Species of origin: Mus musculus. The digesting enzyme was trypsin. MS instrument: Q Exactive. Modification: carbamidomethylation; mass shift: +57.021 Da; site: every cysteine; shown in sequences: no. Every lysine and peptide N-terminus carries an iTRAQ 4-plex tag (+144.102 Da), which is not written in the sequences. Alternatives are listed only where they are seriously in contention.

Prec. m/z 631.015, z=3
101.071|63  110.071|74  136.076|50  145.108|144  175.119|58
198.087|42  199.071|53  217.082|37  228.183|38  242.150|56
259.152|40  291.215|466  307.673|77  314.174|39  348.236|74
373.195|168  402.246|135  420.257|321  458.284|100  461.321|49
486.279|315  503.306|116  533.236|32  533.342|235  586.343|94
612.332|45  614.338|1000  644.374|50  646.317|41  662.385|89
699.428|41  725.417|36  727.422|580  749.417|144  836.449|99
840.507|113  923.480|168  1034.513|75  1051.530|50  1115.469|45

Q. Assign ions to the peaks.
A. 291.215: y1 +K; 420.257: y2 +E; 533.342: y3 +I; 662.385: y4 +E; 749.417: y5 +S; 836.449: y6 +S; 923.480: y7 +S; 1051.530: y8 +Q; 259.152: b1 +N; 373.195: b2 +N; 486.279: b3 +L; 614.338: b4 +Q; 727.422: b5 +I; 840.507: b6 +I; 402.246: y2-H2O; 644.374: y4-H2O; 1034.513: y8-NH3; 458.284: a3; 586.343: a4; 699.428: a5; 199.071: int. SE-H2O; 217.082: int. SE; 242.150: int. LQ; 101.071: immonium Q; 145.108: tag ion

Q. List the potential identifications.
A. NNLQIIQSSSEIEK (confident)

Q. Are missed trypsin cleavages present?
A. Missed sites: 0.

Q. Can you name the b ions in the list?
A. b1, b2, b3, b4, b5 and b6.